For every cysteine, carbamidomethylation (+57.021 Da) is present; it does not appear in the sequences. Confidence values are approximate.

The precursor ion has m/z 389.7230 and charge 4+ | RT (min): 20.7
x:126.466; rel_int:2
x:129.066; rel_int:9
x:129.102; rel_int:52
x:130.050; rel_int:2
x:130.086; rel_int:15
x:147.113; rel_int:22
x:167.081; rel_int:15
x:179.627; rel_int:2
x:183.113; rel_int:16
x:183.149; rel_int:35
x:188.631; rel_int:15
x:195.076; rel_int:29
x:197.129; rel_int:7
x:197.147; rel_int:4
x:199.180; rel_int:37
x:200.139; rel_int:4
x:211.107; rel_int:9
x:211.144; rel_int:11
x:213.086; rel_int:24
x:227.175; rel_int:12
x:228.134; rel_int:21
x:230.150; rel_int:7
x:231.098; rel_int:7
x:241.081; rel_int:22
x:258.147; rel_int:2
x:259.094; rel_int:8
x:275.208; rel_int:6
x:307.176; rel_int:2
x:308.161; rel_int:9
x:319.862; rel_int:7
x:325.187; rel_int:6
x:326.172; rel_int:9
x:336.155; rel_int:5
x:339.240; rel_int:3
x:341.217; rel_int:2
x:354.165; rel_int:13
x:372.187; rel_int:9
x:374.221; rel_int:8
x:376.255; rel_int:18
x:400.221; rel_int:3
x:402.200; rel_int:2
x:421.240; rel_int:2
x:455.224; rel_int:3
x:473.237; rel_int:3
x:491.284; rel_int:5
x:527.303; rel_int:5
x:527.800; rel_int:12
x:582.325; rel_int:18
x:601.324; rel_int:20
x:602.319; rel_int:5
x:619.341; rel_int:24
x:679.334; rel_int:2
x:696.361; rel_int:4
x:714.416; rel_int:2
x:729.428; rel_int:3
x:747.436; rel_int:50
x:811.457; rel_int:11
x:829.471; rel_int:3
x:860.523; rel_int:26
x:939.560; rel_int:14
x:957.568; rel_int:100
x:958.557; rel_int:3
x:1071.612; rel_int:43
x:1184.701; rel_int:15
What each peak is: y1 = 147.113, y2 = 275.208, y3 = 376.255, y3++ = 188.631, y4 = 491.284, y5 = 619.341, y6 = 747.436, y6++ = 374.221, y7 = 860.523, y8 = 957.568, y8+++ = 319.862, y9 = 1071.612, y10 = 1184.701, b2 = 259.094, b6 = 696.361, y1-H2O = 129.102, y1-NH3 = 130.086, y3-H2O++ = 179.627, y5-NH3 = 602.319, y6-H2O = 729.428, y8-H2O = 939.560, y9-H2O++ = 527.303, y9-NH3++ = 527.800, b2-H2O = 241.081, b3-H2O = 354.165, b6-NH3 = 679.334, a2 = 231.098, PI-CO internal = 183.149, LL-CO internal = 199.180, LN-CO internal = 200.139, PI internal = 211.144, LL internal = 227.175, LN internal = 228.134, TK internal = 230.150, LNP internal = 325.187, PIK internal = 339.240, LLN internal = 341.217, KQD internal = 372.187, KQDT internal = 473.237, PIKQD internal = 582.325
Proposed peptide: EELLNPIKQDTKK
Conf.: 0.99
Calculated monoisotopic mass: 1554.8617 Da
Precursor error: +0.8 ppm
Backbone bonds with an ion: 11 of 12
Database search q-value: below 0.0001

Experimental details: Organism of origin: Sordaria macrospora. The sample: strain: R19027 (wild type); genotype: wild type; genome: PRJNA391581; material: mycelium; time: 7 days; medium: BMM liquid medium; method: trypsin digestion, pH 8. Digest: trypsin.